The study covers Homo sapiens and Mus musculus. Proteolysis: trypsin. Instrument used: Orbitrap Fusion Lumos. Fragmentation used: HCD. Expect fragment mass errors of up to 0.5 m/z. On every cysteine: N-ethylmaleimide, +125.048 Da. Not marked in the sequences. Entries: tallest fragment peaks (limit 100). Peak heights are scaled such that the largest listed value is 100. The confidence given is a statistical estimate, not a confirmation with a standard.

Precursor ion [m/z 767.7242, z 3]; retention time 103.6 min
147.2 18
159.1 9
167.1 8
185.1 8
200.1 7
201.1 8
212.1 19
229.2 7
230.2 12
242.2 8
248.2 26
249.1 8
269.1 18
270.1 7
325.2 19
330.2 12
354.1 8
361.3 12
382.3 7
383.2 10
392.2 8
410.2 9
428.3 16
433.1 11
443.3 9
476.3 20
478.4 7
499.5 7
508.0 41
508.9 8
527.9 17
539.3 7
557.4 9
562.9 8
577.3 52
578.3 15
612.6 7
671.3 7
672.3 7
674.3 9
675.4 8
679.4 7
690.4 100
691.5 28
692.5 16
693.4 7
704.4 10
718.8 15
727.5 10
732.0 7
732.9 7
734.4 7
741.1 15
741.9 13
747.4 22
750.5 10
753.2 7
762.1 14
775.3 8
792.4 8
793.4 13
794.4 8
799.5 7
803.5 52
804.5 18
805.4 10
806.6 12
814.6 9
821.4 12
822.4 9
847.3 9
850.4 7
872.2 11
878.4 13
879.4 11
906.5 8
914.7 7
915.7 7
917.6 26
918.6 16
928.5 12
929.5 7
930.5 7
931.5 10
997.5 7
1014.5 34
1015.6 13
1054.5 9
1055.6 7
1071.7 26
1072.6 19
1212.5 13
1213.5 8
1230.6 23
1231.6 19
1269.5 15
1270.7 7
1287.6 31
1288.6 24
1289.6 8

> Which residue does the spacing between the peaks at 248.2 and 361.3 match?
Between the peaks lies a gap of 113.1, matching leucine or isoleucine (L/I), for which the residue mass is 113.1.

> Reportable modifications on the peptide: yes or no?
No, none.

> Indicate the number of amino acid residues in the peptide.
It contains 20 residues.

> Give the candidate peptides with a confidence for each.
KIWCFGPDGTGPNILTDITK 99%

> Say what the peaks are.
y1 147.2; immonium W 159.1; y2-H2O 230.2; b2 242.2; y2 248.2; y3 361.3; b3 428.3; y4 476.3; y9²⁺ 508.0; y5 577.3; y5 iso1 578.3; y6 690.4; y6 iso1 691.5; b13-H2O²⁺ or y15-H2O²⁺ 741.1; y7 803.5; y7 iso1 804.5; b14²⁺ 806.6; y8 917.6; y8 iso1 918.6; y9-NH3 997.5; y9 1014.5; y9 iso1 1015.6; b8-H2O 1054.5; y10 1071.7; b10-H2O 1212.5; b10-H2O iso1 1213.5; b10 1230.6; b10 iso1 1231.6; b11 1287.6; b11 iso1 1288.6

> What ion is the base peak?
m/z 690.4: y6, the last 6 residues (LTDITK), charge 1+.

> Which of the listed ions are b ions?
b2, b3, b10, b11 and b14.